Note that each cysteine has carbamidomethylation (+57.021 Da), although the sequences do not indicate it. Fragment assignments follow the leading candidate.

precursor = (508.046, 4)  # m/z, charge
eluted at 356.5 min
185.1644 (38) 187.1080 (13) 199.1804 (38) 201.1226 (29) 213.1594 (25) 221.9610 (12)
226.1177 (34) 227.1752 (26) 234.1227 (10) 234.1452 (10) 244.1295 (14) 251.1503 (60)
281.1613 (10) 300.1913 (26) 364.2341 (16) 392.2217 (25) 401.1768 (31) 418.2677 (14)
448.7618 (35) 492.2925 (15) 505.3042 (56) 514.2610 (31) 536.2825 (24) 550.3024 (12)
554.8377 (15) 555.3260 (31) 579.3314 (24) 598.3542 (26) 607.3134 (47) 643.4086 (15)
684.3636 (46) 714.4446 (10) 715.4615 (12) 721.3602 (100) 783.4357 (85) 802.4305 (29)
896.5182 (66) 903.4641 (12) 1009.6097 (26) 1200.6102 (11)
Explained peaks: 234.1452 (y(2)); 418.2677 (y(4)); 555.3260 (y(5)); 684.3636 (y(6)); 783.4357 (y(7)); 392.2217 (y(7) 2+); 896.5182 (y(8)); 448.7618 (y(8) 2+); 1009.6097 (y(9)); 505.3042 (y(9) 2+); 554.8377 (y(10) 2+); 598.3542 (y(11) 2+); 251.1503 (b(2)); 364.2341 (b(3)); 536.2825 (b(5)); 607.3134 (b(6)); 721.3602 (b(7)); 201.1226 (y(4)-NH3 2+); 903.4641 (b(9)-H2O); 185.1644 (int. VL-CO); 187.1080 (int. SV); 199.1804 (int. LL-CO); 213.1594 (int. VL); 227.1752 (int. LL); 300.1913 (int. LSV)
Peptide: LHIDGANLSVLLVEHALSK [99%]
Modifications: none
Calculated monoisotopic mass: 2028.1368 Da
Intensity explained: 77%
Bonds covered: 14 of 18
From protein: Staphylococcal nuclease domain-containing protein 1 (SND1, Q7KZF4)
Residues the ladder does not order: L1-H2, D4-G5, A16-L17, S18-K19

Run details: Source organism: Homo sapiens. Human cell lysate tryptic digest; online SCX (homemade column, salt steps 5–500 mM plus flow-through) to trap to 50 cm EASY-Spray C18 RP UHPLC, or 1D RP gradients 45–600 min; Q Exactive DDA. Experimental condition: material: cell lysate tryptic digest; method: 1D RP UHPLC-MS/MS, 600 min gradient. Fragmentation mode: HCD.